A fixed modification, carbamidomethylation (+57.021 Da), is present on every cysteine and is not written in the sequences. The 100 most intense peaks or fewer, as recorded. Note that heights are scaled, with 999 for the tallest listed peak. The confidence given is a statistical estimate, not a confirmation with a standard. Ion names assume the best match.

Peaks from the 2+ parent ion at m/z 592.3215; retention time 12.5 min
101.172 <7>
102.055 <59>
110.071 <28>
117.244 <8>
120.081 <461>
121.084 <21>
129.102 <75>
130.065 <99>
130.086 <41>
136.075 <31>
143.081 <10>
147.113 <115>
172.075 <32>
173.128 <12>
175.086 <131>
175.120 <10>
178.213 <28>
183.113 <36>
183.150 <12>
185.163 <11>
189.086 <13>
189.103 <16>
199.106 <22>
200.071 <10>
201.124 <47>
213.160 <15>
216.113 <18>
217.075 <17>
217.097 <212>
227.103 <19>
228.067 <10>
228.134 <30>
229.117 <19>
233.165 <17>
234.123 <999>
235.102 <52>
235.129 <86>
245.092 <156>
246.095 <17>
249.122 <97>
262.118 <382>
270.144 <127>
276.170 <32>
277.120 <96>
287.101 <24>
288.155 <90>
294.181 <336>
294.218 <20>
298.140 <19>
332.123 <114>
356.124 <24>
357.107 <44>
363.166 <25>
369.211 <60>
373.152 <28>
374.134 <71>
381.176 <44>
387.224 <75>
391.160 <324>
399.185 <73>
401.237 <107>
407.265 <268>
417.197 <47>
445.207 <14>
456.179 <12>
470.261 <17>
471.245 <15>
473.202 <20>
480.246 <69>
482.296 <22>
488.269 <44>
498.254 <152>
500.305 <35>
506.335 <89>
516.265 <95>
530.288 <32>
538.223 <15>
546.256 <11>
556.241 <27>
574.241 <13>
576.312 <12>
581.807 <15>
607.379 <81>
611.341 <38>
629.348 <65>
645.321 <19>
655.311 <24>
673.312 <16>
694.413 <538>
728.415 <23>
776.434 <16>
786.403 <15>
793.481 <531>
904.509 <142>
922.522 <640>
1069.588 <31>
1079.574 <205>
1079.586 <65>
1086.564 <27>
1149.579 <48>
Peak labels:
* 234.123 = a2
* 922.522 = y8
* 694.413 = y6
* 793.481 = y7
* 120.081 = immonium F
* 262.118 = b2
* 294.181 = y2
* 391.160 = b3
* 407.265 = y3
* 245.092 = b2-NH3
* 904.509 = y8-H2O
* 270.144 = internal VST-H2O
* 147.113 = y1
* 401.237 = internal STVI
* 249.122 = internal FE-CO
* 277.120 = internal FE
* 288.155 = internal VST
* 506.335 = y4
* 235.129 = a2 M+1
* 607.379 = y5
* 129.102 = y1-H2O
* 387.224 = internal VSTV
* 374.134 = b3-NH3
* 102.055 = immonium E
* 417.197 = internal EVST
* 201.124 = internal TV
* 130.086 = y1-NH3
* 183.113 = internal TV-H2O
* 276.170 = y2-H2O
* 1069.588 = y9
* 373.152 = b3-H2O
* 363.166 = a3
* 121.084 = immonium F M+1
* 473.202 = b4-NH3
* 229.117 = internal EV
* 246.095 = b2-NH3 M+1
* 213.160 = internal VI
* 189.086 = internal ST
* 173.128 = internal TV-CO
* 185.163 = internal VI-CO
Best hit: NFEVSTVIFK
Assignment confidence: 99%
PTMs: none
Calculated mass: 1182.6285 Da
Share of listed intensity explained: 73%
Bonds covered: 9 of 9
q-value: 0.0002
Residues whose order the peaks leave open: none

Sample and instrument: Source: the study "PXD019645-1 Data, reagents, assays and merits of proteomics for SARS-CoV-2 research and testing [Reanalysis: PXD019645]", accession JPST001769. Enzymatic digestion was performed using trypsin. The peptides were measured on Orbitrap Fusion Lumos.